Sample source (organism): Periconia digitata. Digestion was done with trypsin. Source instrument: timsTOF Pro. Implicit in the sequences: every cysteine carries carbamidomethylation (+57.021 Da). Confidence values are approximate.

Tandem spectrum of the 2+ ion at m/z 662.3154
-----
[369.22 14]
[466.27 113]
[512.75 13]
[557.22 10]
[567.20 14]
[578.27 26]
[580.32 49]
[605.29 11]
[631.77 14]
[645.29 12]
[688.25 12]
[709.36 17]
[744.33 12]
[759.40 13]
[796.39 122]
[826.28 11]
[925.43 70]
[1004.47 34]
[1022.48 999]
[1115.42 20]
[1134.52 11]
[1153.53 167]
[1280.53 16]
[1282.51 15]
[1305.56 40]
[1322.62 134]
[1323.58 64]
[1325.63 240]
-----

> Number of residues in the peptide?
12 residues.

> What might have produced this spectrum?
1. GLMPESENPPPR (prob. 99%)

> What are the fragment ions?
mz,ion
369.22,y3
466.27,y4
557.22,internal-PESEN
580.32,y5
709.36,y6
744.33,b7
796.39,y7
925.43,y8
1004.47,y9-H2O
1022.48,y9
1153.53,y10

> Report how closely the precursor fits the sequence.
theoretical_mz=662.3217; error=-9.5 ppm.